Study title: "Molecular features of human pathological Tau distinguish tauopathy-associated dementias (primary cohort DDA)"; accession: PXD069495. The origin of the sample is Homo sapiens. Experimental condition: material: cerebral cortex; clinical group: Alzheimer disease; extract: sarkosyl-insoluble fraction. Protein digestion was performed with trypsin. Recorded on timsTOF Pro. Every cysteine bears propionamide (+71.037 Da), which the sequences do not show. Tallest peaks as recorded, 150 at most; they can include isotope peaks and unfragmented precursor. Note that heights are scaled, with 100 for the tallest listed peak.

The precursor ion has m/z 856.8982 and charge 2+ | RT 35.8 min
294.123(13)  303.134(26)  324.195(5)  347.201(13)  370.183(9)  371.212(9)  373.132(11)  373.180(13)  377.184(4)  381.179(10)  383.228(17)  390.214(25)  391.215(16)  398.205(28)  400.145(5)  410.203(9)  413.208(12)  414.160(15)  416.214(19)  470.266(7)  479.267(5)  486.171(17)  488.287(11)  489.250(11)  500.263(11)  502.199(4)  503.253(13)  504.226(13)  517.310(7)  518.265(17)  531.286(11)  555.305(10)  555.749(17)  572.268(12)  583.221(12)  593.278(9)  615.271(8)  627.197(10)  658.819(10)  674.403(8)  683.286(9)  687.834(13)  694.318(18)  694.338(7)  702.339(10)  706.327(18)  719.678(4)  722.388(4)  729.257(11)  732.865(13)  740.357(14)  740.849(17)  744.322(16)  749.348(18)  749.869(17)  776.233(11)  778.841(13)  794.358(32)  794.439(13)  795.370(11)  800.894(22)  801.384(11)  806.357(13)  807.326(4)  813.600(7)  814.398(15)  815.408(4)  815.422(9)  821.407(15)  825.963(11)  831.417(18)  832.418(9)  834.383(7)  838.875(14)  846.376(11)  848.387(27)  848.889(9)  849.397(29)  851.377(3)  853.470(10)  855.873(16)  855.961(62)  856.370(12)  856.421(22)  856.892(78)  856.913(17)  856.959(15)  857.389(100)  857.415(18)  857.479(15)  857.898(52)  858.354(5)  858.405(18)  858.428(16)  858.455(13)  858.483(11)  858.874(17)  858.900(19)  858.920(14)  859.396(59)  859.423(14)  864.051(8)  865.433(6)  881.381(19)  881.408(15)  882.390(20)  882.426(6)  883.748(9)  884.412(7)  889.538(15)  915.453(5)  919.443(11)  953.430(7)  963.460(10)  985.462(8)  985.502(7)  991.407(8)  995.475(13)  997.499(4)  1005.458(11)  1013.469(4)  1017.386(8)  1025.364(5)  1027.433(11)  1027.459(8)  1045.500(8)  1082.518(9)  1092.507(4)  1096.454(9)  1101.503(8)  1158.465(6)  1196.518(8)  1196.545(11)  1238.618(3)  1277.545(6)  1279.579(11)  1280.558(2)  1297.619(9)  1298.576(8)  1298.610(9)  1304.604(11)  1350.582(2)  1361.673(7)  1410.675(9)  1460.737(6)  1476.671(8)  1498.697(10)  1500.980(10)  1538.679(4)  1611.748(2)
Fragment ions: nothing assigned
Peptide matches: unassigned
Measured neutral mass: 1711.782 Da